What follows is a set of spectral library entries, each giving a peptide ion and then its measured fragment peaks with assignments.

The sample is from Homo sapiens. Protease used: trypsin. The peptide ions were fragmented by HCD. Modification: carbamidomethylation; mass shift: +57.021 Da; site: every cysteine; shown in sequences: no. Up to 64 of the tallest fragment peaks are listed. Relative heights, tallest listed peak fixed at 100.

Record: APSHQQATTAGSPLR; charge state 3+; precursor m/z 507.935
101.072	13	imm(Q)
102.056	22	?
110.072	23	imm(H)
112.088	8	imm(R-NH3)
120.082	12	?
129.103	13	?
136.077	33	?
141.103	14	a(2)
145.098	18	int AT-CO
147.113	9	?
155.083	14	int AT-H2O
158.093	8	y(1)-NH3
169.098	9	b(2)
173.093	30	int AT
173.129	16	?
175.120	39	y(1)
185.093	15	int PS
201.088	26	?
217.135	8	?
230.115	8	int TAG
233.130	9	?
234.123	8	?
251.104	14	?
289.640	11	?
311.162	8	?
316.645	16	b(6)-NH3 2+
325.158	25	b(6) 2+
338.166	10	?
346.678	11	?
353.199	11	?
360.676	13	b(7) 2+
366.677	17	?
368.232	15	y(3)-NH3
385.257	23	y(3)
392.714	15	?
416.226	19	?
422.201	11	?
443.714	11	?
452.720	18	b(9)-H2O 2+
472.301	13	?
495.926	10	?
502.190	12	?
517.274	33	?
521.250	8	b(5)
529.313	100	y(5)
569.273	8	b(12) 2+
583.284	14	?
600.352	62	y(6)
616.237	21	?
649.312	21	b(6)
664.313	23	?
701.398	54	y(7)
717.282	11	?
720.346	12	b(7)
736.292	9	?
744.369	20	?
745.277	58	?
759.399	9	?
784.429	12	y(8)-H2O
797.388	18	?
802.445	22	y(8)
815.389	9	?
821.390	8	b(8)
858.356	10	?
Estimated confidence: 0.99

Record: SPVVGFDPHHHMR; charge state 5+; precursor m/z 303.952
110.072	23	imm(H)
111.118	13	?
120.082	100	imm(F)
128.587	5	?
129.103	3	?
134.994	2	?
143.118	5	?
147.113	6	?
157.098	12	a(2)
166.062	8	?
169.134	3	int PV-CO
175.120	10	y(1)
177.103	58	int GF-CO
178.121	38	?
185.093	23	b(2)
196.967	6	?
197.129	6	int PV
199.170	12	?
205.098	20	int GF
207.125	2	int PH-CO
213.994	7	?
218.150	6	?
219.150	7	?
222.114	6	y(3) 2+
230.012	3	?
232.004	8	?
235.121	21	int PH
242.000	2	?
255.021	2	?
258.099	3	?
259.243	3	?
263.103	9	int FD
266.978	13	?
268.203	13	?
269.139	7	?
272.136	33	y(6) 3+
275.127	5	int HH
284.162	24	b(3)
286.962	3	?
286.991	11	?
287.147	2	?
289.189	9	?
290.644	14	y(4) 2+
306.160	9	y(2)
320.126	6	int GFD
332.138	2	?
349.191	6	?
349.526	6	?
359.172	47	y(5) 2+
359.834	2	?
361.222	14	?
364.166	7	?
398.694	6	?
401.054	2	?
402.273	7	?
407.700	51	y(6) 2+
440.252	3	b(5)
443.220	25	y(3)
459.294	33	?
465.214	17	y(7) 2+
508.290	11	?
580.279	44	y(4)
717.339	7	y(5)
748.901	3	?
Estimated confidence: 0.99